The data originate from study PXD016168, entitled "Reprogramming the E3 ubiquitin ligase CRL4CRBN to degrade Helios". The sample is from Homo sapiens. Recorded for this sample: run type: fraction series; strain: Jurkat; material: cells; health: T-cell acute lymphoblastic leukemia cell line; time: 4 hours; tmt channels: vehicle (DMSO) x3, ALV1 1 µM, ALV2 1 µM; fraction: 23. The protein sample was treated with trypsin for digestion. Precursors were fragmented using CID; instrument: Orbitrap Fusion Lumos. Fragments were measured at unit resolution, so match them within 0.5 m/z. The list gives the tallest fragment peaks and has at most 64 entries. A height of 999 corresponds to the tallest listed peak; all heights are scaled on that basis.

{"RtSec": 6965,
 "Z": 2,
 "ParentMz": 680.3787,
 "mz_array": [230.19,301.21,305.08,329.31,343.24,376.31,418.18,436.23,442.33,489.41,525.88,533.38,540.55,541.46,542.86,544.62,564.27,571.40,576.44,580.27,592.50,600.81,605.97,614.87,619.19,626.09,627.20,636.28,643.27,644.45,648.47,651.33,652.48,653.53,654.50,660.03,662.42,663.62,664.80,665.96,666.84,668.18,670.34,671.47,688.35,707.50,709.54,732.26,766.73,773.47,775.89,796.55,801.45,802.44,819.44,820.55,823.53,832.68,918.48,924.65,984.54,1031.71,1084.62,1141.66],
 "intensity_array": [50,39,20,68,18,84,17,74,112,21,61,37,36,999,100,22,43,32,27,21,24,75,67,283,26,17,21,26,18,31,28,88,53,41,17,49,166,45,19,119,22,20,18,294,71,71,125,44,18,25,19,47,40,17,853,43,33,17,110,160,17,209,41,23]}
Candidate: (tmt)-LVVPASQC(cam)GSL
Reliability: 99%
Mods: a TMT 6/10/11-plex tag on the N-terminus and carbamidomethylation on C8 | Precursor neutral mass: 1358.743 Da | Termini: one end was not made by the enzyme | Order not fixed by the main ion series: L1-V2, P4-A5, S10-L11
Labelled peaks:
- 541.46: b3
- 819.44: y8
- 671.47: precursor-18^2+
- 924.65: b7
- 709.54: b5
- 442.33: b2
- 918.48: y9
- 651.33: y6
- 436.23: y4
- 796.55: b6
- 564.27: y5
- 820.55: y8 isotope
- 1084.62: b8
- 801.45: y8-18
- 1141.66: b9